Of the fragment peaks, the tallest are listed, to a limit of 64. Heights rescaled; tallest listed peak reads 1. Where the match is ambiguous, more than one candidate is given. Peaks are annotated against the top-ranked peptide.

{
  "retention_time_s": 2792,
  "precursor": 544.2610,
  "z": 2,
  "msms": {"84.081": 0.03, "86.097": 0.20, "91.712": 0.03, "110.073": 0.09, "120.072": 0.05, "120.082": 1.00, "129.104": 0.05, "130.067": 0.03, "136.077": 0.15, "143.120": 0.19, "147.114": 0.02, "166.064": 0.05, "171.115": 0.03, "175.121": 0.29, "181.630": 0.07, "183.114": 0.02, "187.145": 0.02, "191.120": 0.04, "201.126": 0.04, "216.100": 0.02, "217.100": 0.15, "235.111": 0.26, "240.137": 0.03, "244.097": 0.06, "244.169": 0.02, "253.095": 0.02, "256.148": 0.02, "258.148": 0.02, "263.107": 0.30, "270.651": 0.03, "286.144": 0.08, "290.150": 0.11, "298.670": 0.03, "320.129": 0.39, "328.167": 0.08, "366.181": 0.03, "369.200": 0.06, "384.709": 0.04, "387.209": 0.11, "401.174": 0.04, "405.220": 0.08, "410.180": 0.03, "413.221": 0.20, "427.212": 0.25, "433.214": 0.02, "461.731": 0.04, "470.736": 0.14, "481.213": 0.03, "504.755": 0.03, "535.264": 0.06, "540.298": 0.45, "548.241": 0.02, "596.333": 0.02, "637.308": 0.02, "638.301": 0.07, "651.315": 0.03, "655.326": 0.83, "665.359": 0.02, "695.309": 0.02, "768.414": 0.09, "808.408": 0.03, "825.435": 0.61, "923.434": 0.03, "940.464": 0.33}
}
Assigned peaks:
86.097,L/I immonium
110.073,H immonium
120.082,F immonium
143.120,int GI-CO
171.115,int GI
175.121,y1
235.111,a2
253.095,int HD
263.107,b2
270.651,y4++
286.144,int DGI
290.150,y2
320.129,b3
328.167,y5++
366.181,int DLH
384.709,y6++
401.174,int DGID
405.220,a4
410.180,y3-NH3
413.221,y7++
427.212,y3
433.214,b4
461.731,y8-H2O++
470.736,y8++
481.213,int DLHD
535.264,prec-H2O++
540.298,y4
548.241,b5
638.301,y5-NH3
655.326,y5
768.414,y6
808.408,y7-NH3
825.435,y7
923.434,y8-NH3
940.464,y8
Best match: FDGIDLHDR (high, 99%)
Elemental formula: C47H70N14O16
Calculated mass: 1086.5094 Da
Precursor error: -1.8 ppm
Share of listed intensity explained: 84%
Bond coverage: 8 of 8
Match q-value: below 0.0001
Stretches of unproven order: none

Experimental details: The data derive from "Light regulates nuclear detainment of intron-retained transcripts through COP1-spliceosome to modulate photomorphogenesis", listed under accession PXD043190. The analysed material came from Arabidopsis thaliana. Recorded for this sample: genotype: DCS2 overexpression (YFP tag); treatment: immunoprecipitation bait DCS2 (YFP tag). Digest: trypsin. Note that the data were acquired on Orbitrap Fusion with HCD fragmentation.